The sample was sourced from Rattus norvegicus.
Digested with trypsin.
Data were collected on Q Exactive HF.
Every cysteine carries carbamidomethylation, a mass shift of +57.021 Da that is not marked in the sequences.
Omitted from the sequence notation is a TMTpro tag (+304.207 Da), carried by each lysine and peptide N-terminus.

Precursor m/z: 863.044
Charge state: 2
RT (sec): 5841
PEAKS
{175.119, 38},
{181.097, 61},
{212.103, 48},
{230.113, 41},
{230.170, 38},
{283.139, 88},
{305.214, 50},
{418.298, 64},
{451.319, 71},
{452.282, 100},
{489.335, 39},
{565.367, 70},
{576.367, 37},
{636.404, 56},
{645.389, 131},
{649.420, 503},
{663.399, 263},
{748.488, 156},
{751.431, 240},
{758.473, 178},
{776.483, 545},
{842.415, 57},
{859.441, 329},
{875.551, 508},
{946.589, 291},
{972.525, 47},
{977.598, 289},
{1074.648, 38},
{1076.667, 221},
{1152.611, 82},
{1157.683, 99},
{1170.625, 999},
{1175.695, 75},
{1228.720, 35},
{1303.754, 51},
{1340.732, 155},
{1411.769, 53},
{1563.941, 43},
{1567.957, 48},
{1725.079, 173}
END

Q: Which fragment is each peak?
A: y1 +K at 451.319, y3 +PT at 649.420, y4 +V at 748.488, b1 +F at 452.282, b2 +L at 565.367, b3 +A at 636.404, b4 +D at 751.431, b6 +LL at 977.598, b7 +V at 1076.667, precursor at 1725.079, tag ion at 305.214

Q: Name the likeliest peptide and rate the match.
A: FLADLLVPTK
Confidence: 99%

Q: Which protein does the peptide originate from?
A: Glutathione S-transferase LANCL1 (Lancl1, Q9QX69), residues 382 to 391.

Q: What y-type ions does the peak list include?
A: y1, y3 and y4.

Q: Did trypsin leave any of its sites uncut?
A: There are none.

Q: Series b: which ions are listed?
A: b1, b2, b3, b4, b6 and b7.